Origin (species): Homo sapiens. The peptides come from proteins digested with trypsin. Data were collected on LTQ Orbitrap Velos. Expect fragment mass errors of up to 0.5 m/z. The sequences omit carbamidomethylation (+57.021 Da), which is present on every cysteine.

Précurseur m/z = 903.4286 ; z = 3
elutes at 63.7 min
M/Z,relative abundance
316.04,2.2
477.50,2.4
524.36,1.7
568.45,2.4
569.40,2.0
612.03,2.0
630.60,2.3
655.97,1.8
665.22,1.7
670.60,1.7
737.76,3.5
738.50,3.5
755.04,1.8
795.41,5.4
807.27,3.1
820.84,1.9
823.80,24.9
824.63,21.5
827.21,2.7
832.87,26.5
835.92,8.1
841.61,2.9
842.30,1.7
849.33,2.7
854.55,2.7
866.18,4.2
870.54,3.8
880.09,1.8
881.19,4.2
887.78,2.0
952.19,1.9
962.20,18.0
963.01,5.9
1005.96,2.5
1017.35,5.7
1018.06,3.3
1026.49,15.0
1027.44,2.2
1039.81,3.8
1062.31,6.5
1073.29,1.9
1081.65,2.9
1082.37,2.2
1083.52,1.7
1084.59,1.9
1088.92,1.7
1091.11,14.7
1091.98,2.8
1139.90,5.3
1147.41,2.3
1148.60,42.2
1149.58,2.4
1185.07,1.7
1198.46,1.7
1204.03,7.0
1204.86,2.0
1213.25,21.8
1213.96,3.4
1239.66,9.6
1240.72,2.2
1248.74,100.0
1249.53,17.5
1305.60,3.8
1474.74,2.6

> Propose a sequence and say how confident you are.
VLAEDEELYGDFEDLETGDVHKGK - 0.99

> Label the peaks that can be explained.
568.45 [y5]; 737.76 [y13++]; 795.41 [y14++]; 823.80 [y15++]; 832.87 [y22+++]; 835.92 [b22+++]; 841.61 [y8]; 962.20 [y17++]; 1026.49 [y18++]; 1091.11 [y19++]; 1148.60 [y20++]; 1213.25 [y21++]; 1239.66 [y22-H2O++]; 1248.74 [y22++]; 1474.74 [y13]

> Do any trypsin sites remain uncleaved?
Yes, 1: after K22.